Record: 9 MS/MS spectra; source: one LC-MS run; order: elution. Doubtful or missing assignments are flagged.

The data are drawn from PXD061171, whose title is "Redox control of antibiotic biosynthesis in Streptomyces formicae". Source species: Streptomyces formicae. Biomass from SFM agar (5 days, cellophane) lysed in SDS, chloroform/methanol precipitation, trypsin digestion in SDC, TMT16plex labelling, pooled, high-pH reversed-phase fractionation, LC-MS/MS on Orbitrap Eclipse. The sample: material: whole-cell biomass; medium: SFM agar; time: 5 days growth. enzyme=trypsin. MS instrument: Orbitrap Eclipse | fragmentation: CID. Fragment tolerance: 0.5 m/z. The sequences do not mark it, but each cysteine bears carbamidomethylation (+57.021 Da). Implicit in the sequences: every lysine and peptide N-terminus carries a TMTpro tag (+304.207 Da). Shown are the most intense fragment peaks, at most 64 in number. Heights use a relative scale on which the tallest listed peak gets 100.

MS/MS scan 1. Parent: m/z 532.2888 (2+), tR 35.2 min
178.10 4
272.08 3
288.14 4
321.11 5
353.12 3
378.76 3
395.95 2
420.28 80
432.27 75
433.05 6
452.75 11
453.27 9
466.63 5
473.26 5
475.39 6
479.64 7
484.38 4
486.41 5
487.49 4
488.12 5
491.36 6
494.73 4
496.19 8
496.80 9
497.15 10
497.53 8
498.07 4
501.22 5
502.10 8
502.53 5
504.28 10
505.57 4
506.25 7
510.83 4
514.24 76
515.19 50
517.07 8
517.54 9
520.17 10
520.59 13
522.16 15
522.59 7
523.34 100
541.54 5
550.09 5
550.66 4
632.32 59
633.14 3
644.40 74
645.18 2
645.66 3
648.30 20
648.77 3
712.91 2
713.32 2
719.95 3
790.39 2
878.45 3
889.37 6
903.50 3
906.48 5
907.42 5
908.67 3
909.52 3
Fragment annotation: no ion series assigned
Match: no confident match

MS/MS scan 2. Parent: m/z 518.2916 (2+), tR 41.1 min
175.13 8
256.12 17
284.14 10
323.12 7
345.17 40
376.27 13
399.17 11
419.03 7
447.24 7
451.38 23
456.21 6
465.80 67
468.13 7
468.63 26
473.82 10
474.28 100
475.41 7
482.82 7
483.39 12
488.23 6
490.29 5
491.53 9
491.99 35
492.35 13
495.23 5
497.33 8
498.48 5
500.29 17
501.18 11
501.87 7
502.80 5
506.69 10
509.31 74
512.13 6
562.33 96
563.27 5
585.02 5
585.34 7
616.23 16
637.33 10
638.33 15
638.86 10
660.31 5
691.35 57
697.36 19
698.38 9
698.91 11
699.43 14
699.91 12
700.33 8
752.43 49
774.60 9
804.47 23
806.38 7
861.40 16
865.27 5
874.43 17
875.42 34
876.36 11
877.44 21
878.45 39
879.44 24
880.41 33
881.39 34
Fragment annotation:
175.13  y1
345.17  y3
474.28  y4
660.31  y6
376.27  b1
447.24  b2
562.33  b3
691.35  b4
804.47  b5
861.40  b6
456.21  y4-H2O
509.31  p-H2O^2
475.41  y4+i
563.27  b3+i
Match: AADELGR
Match confidence: more likely than not, 80%

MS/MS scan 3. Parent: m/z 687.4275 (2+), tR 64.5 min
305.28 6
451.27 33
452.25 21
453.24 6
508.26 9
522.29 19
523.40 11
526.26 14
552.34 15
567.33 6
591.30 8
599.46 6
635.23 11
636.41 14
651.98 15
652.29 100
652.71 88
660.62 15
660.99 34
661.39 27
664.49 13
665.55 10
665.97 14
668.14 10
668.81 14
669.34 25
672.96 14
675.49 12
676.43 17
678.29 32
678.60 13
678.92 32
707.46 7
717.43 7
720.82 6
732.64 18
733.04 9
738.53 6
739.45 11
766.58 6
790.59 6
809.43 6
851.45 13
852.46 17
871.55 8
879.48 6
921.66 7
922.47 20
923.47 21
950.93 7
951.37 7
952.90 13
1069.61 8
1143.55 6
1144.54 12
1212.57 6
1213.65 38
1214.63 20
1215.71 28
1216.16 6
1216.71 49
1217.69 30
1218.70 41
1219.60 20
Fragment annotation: no ion series assigned
Match: no peptide assigned

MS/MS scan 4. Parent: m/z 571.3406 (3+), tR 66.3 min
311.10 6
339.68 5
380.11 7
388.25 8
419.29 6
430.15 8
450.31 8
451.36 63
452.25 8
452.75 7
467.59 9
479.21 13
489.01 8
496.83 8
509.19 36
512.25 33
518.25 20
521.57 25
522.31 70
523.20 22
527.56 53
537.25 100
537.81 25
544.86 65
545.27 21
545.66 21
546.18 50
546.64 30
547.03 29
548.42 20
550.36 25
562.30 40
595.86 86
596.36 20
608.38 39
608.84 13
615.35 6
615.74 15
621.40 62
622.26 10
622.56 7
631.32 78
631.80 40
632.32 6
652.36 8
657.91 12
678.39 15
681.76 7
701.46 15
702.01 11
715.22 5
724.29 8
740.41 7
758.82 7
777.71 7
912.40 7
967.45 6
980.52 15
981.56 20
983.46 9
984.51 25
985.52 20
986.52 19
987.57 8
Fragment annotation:
451.36  y1
522.31  y2
621.40  y3
496.83  b7^2
546.18  b8^2
595.86  b9^2
631.32  b10^2
537.25  b8-H2O^2
452.25  y1+i
523.20  y2+i
622.26  y3+i
Match: IEVSGDSVVAK
Match confidence: more likely than not, 65%

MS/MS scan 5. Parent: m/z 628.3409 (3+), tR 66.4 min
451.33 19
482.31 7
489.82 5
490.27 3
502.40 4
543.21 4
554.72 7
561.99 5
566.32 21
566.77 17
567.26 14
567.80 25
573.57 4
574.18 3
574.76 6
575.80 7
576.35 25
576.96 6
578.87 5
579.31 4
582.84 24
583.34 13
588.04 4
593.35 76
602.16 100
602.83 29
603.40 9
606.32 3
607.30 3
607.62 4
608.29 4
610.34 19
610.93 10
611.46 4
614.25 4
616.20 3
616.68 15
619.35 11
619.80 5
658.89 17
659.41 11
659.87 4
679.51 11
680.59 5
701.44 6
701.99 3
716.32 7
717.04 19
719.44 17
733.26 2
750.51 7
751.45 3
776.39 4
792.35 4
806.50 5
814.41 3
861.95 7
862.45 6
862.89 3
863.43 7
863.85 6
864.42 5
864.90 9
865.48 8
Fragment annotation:
482.31  y4
582.84  y10^2
719.44  b3
776.39  b4
593.35  y5-H2O
576.35  a2
Match: WLDGENPREPIPR
Match confidence: more likely than not, 75%

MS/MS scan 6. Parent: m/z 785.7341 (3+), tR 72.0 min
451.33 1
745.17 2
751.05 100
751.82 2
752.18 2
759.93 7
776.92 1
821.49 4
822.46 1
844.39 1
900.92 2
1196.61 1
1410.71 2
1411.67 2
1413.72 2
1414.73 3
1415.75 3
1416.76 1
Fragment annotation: no ion series assigned
Match: no reliable match

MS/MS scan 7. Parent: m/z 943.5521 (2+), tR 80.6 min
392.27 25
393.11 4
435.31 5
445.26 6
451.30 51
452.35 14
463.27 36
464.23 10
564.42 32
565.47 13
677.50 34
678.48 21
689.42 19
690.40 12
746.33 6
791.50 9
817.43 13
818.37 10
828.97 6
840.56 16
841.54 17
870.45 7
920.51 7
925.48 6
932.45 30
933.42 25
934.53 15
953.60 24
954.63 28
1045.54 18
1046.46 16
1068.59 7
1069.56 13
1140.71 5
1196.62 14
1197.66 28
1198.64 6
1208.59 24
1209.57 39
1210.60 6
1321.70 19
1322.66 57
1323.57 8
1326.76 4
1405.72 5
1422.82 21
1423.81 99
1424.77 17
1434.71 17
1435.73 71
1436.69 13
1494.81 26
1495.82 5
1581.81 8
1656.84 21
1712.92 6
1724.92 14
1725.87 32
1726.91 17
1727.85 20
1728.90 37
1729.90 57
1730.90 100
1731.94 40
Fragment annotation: no ion series assigned
Match: unidentified

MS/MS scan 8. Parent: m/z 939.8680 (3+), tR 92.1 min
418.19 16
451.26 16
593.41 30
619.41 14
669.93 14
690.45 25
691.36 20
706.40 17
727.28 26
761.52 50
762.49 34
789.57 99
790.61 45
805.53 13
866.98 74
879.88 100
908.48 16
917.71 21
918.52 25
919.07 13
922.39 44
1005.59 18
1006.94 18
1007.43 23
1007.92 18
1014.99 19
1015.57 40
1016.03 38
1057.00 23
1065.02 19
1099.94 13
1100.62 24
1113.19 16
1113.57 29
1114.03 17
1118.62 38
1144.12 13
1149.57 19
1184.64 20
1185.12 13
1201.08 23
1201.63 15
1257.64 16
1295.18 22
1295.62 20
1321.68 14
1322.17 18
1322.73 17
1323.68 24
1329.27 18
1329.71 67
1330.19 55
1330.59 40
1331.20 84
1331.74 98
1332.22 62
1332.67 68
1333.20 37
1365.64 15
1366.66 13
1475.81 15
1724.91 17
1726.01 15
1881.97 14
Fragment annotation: no ion series assigned
Match: none found

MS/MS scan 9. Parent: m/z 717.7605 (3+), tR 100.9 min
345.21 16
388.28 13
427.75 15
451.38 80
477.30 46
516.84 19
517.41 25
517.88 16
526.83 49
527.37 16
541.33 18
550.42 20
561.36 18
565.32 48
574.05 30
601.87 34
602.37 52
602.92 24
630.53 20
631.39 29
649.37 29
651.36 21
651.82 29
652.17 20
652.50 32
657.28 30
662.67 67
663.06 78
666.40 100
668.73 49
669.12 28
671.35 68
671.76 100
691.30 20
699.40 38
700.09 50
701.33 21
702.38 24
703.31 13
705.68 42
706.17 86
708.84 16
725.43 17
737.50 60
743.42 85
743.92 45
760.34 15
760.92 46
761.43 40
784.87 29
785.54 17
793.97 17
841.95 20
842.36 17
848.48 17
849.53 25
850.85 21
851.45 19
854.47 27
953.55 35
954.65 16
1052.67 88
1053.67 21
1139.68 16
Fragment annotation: no ion series assigned
Match: unknown